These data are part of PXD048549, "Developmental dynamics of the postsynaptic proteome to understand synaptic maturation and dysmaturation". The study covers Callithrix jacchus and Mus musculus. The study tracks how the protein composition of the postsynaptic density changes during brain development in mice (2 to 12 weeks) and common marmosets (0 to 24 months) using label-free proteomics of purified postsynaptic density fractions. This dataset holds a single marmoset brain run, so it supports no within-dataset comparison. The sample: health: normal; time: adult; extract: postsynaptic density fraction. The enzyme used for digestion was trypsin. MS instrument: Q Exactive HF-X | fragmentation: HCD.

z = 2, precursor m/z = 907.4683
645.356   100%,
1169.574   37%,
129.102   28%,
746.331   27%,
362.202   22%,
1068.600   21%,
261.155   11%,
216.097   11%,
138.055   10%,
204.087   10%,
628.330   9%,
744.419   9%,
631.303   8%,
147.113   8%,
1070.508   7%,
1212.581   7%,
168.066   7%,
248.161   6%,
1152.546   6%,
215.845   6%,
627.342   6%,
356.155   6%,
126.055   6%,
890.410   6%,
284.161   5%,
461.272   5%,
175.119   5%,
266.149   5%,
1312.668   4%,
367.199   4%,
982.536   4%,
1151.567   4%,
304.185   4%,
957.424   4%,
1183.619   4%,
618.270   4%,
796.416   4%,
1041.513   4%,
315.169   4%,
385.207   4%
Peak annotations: y1 +K 147.113, y2 +N 261.155, y3 +T 362.202, y4 +V 461.272, y6 +PS 645.356, y7 +V 744.419, y10 +PNL 1068.600, y11 +D 1183.619, y12 +E 1312.668, b3 +GAS 216.097, b7 631.303, b8 +D 746.331, b10 +PN 957.424, b11 +L 1070.508, b12 +V 1169.574, y1-H2O 129.102, y6-H2O 627.342, y6-NH3 628.330, b5-H2O 356.155, b12-H2O 1151.567, b12-NH3 1152.546, int(VPS-H2O) 266.149, int(VPS) 284.161, int(PSVT) 385.207
Likeliest peptide: GASGTKEDPNLVPSVTNK (0.99)
Modified residues: none; Molecular formula: C76H128N22O29; Backbone bonds with an ion: 11 of 17; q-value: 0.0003; Protein match: Cytochrome c oxidase subunit 5B, mitochondrial (COX5B, F7IRX3); Order not fixed by the main ion series: G1-S3, G4-K6, P9-N10, P13-S14